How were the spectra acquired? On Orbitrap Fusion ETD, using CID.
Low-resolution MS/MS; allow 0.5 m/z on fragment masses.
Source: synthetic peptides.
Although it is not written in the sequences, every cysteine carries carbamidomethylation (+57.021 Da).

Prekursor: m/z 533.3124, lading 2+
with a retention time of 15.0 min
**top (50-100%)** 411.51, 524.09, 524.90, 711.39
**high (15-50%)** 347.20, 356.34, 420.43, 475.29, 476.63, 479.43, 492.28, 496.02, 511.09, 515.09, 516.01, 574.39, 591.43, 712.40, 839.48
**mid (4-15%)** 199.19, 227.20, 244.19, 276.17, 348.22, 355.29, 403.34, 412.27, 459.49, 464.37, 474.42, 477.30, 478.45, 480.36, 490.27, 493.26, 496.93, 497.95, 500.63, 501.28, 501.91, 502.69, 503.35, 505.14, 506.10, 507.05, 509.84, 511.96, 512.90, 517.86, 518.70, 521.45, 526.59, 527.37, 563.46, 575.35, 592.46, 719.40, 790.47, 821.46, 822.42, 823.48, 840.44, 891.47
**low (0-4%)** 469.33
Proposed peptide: ILQHVQATR
Certainty: 99%
PTMs: none; Elemental formula: C46H80N16O13; Theoretical neutral mass: 1064.6091 Da; Bonds covered: 8 of 8; Order not shown by the fragments: none
Labelled peaks: a2 = 199.19, b2 = 227.20, y2 = 276.17, y3 = 347.20, b3 = 355.29, y6^2 = 356.34, y7^2 = 420.43, a4 = 464.37, b4-H2O = 474.42, y4 = 475.29, y8^2 = 476.63, b4 = 492.28, p-H2O^2 = 524.09, a5 = 563.46, y5 = 574.39, y5 isotope = 575.35, b5 = 591.43, b5 isotope = 592.46, y6 = 711.39, y6 isotope = 712.40, b6 = 719.40, b7 = 790.47, y7-H2O = 821.46, y7 = 839.48, y7 isotope = 840.44, b8 = 891.47